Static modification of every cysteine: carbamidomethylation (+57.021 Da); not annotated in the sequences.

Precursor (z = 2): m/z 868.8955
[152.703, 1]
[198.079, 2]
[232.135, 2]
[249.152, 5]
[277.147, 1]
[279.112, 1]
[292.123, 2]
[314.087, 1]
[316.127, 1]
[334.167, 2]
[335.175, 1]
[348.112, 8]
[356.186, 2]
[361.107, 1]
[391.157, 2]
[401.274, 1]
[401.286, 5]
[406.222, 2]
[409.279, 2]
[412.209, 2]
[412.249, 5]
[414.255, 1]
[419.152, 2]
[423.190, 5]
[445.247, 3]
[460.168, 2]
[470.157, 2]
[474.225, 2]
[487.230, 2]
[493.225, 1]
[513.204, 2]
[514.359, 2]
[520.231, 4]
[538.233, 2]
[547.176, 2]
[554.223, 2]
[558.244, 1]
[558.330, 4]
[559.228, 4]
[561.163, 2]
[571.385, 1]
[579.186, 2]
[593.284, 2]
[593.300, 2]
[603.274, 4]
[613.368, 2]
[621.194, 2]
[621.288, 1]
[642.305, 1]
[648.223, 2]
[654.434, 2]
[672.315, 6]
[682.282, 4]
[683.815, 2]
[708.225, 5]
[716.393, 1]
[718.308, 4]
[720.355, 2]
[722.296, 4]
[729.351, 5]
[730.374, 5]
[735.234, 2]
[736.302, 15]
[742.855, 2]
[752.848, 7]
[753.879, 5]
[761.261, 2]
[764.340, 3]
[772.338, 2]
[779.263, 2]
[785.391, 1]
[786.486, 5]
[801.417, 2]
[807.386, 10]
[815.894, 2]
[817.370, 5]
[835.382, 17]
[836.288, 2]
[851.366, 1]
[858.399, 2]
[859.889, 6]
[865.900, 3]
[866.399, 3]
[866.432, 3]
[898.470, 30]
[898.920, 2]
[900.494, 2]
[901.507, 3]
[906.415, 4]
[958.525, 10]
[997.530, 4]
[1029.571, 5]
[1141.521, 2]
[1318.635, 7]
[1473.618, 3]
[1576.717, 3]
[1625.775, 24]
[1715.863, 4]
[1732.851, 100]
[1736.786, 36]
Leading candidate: TMDACEAGDNTGLLLR
Certainty: strong
PTMs: only the fixed ones; Calculated monoisotopic mass: 1735.7869 Da; Mass error: -6.0 ppm; Explained intensity: 21%; Neutral mass: 1735.776 Da; Stretches of unproven order: T1-M2, D3-A4, N10-T11, L14-R16
Fragment annotation: y3 401.29; b4 419.15; y4 514.36; y5 571.39; b5 579.19; y6-H2O 654.43; b6 708.23; y14(2+) 752.85; b7-H2O 761.26; b7 779.26; y7 786.49; b8 836.29; parent-H2O(2+) 859.89; y8 901.51; y9 958.53; y10 1029.57; y12 1318.64; parent 1736.79

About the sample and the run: The proteins were cleaved with trypsin.